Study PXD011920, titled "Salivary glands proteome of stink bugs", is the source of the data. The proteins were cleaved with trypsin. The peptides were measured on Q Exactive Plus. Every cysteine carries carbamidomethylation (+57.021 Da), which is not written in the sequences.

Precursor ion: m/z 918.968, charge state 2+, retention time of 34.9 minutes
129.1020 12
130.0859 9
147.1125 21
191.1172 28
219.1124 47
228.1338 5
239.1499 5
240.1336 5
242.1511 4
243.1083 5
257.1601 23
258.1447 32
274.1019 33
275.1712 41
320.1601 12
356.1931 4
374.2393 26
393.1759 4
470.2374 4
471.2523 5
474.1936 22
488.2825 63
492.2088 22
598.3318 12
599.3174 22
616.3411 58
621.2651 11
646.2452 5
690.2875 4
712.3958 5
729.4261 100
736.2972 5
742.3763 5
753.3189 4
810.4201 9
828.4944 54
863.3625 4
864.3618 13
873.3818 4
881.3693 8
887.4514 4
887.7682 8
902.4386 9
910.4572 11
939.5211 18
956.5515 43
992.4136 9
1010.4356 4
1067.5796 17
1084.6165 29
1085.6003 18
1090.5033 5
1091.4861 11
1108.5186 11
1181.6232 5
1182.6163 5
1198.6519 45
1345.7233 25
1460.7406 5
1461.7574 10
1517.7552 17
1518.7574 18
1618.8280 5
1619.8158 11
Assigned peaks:
129.1020	y1-H2O
130.0859	y1-NH3
147.1125	y1
191.1172	a2
219.1124	b2
228.1338	int(QV)
242.1511	int(LQ)
243.1083	int(NQ)
257.1601	y2-H2O
258.1447	y2-NH3
274.1019	int(TGD)
275.1712	y2
320.1601	b3
356.1931	int(QQV)
374.2393	y3
470.2374	int(NQQV)
471.2523	y4-NH3
474.1936	b5-H2O
488.2825	y4
492.2088	b5
599.3174	y5-NH3
616.3411	y5
621.2651	b6-H2O
712.3958	y6-NH3
729.4261	y6
736.2972	b7-NH3
753.3189	b7
828.4944	y7
863.3625	b8-H2O
910.4572	p-NH3^2
939.5211	y8-NH3
956.5515	y8
992.4136	b9-NH3
1067.5796	y9-NH3
1084.6165	y9
1090.5033	b10-H2O
1091.4861	b10-NH3
1181.6232	y10-NH3
1182.6163	y10-NH3 13C
1198.6519	y10
1345.7233	y11
1460.7406	y12
1618.8280	y14
Match: FATGDFNQQVLQNVQK
Estimated confidence: near certain, 99%
Close rivals: -
Elemental formula: C81H125N23O26
Monoisotopic mass: 1835.9166 Da
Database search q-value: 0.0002
Measured neutral mass: 1835.921 Da